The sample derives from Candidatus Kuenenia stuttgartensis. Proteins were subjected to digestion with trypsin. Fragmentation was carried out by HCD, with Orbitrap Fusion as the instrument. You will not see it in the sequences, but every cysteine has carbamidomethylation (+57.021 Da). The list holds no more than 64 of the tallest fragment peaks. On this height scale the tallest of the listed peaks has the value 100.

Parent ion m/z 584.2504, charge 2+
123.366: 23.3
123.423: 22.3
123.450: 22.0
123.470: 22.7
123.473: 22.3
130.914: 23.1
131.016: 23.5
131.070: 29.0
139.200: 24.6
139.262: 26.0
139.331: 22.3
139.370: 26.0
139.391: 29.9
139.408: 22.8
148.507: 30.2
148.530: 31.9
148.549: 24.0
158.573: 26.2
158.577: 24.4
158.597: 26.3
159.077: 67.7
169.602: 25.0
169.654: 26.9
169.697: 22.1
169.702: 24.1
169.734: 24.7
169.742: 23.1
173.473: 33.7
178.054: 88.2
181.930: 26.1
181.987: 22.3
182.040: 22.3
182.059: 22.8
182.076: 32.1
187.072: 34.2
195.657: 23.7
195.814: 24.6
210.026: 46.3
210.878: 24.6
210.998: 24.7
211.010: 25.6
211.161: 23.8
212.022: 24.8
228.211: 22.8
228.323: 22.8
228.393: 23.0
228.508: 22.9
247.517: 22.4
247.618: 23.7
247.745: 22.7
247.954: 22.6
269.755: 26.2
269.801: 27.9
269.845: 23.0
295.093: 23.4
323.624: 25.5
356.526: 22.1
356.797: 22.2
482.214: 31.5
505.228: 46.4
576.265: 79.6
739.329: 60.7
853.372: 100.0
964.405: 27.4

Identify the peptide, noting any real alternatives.
DAQNYADQDK (prob. 99%)

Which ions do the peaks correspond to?
m/z 853.372: y7
m/z 576.265: y5
m/z 159.077: a2
m/z 739.329: y6
m/z 505.228: y4
m/z 187.072: b2
m/z 482.214: y8-H2O++
m/z 964.405: y8-NH3